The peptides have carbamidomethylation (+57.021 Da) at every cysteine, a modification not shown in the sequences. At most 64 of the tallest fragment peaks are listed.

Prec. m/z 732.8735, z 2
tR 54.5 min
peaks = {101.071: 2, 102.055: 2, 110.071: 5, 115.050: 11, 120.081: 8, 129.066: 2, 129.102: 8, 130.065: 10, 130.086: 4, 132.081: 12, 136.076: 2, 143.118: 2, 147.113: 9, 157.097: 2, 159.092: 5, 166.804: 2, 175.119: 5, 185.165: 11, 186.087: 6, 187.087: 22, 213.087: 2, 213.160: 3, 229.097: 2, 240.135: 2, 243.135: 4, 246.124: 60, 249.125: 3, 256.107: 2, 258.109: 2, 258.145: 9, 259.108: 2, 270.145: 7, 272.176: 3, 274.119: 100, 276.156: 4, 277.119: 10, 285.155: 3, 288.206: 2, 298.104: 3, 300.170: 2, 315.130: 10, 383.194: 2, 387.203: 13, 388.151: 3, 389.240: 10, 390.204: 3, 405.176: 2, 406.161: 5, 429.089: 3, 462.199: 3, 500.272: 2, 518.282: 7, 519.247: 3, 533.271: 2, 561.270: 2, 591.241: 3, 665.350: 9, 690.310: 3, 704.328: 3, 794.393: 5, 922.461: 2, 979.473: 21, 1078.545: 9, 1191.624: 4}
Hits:
1. SWLVGQEFELEK 99%
PTMs: none; Explained intensity: 77%; Protein: Nesprin-2 (SYNE2, Q8WXH0); Precursor neutral mass: 1463.732 Da; Residues the ladder does not order: S1-W2, G5-Q6
Peak annotations:
y1: 147.113
y2: 276.156
y3: 389.240
y4: 518.282
y5: 665.350
y6: 794.393
y8: 979.473
y9: 1078.545
y10: 1191.624
b2: 274.119
b3: 387.203
y1-H2O: 129.102
y1-NH3: 130.086
y2-H2O: 258.145
y4-H2O: 500.272
b2-H2O: 256.107
a2: 246.124
int VG: 157.097
int LV-CO: 185.165
int GQ: 186.087
int LV: 213.160
int EL: 243.135
int EF-CO: 249.125
int QE: 258.109
int EF-H2O: 259.108
int WL-CO: 272.176
int EF: 277.119
int VGQ: 285.155
int WL: 300.170
int GQE: 315.130
int EFE-H2O: 388.151
int FEL: 390.204
int QEF: 405.176
int EFE: 406.161
int GQEF: 462.199
int EFEL: 519.247
immonium Q: 101.071
immonium E: 102.055
immonium F: 120.081
immonium W: 159.092

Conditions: The sample was prepared from Homo sapiens. Sample details: clinical group: histologically normal; time: adult; material: CD4+ T cells; extract: basic reversed-phase peptide fractionation; method: basic reversed-phase fractionation, LTQ Orbitrap Velos; fraction: 10. Fragmentation: HCD.